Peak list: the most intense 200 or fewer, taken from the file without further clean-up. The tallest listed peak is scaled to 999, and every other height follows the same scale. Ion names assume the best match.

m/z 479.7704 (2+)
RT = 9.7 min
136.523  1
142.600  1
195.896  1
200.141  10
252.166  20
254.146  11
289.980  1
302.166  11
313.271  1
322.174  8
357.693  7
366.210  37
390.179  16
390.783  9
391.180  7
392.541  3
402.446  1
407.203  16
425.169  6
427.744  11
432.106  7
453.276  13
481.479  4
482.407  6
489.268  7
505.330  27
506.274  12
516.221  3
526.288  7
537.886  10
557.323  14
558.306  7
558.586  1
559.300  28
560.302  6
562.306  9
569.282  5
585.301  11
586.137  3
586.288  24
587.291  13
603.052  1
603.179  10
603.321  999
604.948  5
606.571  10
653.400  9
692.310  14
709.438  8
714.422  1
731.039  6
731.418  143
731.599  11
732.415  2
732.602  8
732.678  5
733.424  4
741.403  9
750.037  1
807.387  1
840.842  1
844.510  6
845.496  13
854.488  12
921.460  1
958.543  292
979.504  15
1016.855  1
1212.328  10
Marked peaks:
- y3, 407.203
- y4, 506.274
- y5, 603.321
- y5²⁺, 302.166
- y6, 731.418
- y6²⁺, 366.210
- y7, 844.510
- b4, 453.276
- b6, 653.400
- y3-NH3, 390.179
- y5-H2O, 585.301
- y5-NH3, 586.288
- y6-NH3²⁺, 357.693
- a2, 200.141
- precursor, 958.543
- y3-NH3 13C, 391.180
- y5-NH3 13C, 587.291
- y6 13C, 732.415
Putative peptide: NLKPVTMR - 98%
Modified residues: none | Error: -17.4 ppm | Backbone bonds with an ion: 6 of 7 | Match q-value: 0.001 | Protein's organism: Periconia digitata | Observed mass: 957.526 Da | Residues the ladder does not order: M7-R8

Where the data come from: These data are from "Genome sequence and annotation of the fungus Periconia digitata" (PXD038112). The sample material stems from Periconia digitata. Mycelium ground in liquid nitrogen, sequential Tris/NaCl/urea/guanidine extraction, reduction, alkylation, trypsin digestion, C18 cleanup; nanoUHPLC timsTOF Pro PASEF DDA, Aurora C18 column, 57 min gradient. Proteolytic enzyme: trypsin. These spectra were measured on timsTOF Pro.